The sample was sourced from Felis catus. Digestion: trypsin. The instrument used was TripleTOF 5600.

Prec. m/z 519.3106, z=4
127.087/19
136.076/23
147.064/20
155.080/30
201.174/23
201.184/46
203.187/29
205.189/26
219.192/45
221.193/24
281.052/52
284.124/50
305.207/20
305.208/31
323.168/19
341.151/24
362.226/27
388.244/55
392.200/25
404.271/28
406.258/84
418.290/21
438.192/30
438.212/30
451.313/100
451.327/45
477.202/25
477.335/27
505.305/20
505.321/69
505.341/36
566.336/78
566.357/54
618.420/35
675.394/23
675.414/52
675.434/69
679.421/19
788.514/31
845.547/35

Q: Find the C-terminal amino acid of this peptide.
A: Lysine (K).

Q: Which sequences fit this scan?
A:
- (itraq8)-TVLGIGPGPADLIDK(itraq8) (99%)

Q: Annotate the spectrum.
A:
m/z 451.31: y1
m/z 566.34: y2
m/z 679.42: y3
m/z 406.26: b1
m/z 505.32: b2
m/z 618.42: b3
m/z 675.43: b4
m/z 788.51: b5
m/z 845.55: b6
m/z 388.24: y4-NH3++
m/z 477.34: a2
m/z 127.09: GP-CO internal
m/z 155.08: GP internal
m/z 284.12: PAD internal
m/z 323.17: PGPA internal
m/z 305.21: whole tag

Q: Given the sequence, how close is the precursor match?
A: Expected m/z 519.3147; deviation -7.8 ppm.

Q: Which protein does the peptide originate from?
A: peptidyl-tRNA hydrolase (PTRH2, A0ABI7Z4W9), residues 158 to 172.